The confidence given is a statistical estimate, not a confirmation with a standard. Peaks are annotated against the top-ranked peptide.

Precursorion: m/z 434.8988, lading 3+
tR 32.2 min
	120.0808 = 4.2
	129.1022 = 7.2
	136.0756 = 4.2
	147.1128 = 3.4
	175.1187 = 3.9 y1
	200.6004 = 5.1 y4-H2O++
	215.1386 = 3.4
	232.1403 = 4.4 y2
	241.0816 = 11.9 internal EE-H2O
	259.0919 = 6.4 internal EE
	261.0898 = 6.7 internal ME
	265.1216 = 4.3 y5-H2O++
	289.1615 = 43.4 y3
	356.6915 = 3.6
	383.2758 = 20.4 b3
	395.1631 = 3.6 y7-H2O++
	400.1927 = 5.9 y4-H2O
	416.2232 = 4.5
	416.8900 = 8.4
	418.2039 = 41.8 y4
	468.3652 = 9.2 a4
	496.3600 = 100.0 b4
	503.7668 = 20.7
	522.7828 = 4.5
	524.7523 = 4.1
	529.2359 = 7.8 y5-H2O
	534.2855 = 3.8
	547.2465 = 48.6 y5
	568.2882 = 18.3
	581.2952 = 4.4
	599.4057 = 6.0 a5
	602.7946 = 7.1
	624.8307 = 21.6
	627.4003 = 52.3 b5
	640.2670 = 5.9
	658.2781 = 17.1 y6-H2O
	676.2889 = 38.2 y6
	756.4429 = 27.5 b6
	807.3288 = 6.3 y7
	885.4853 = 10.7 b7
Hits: {"RLLLMEEEGGR": 0.99}
Mods: none | Calculated monoisotopic mass: 1301.6762 Da | Error: -1.2 ppm | Observed mass: 1301.675 Da

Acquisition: Sample conditions: run type: standard. Peptide fragmentation: HCD. The peptides are synthetic standards.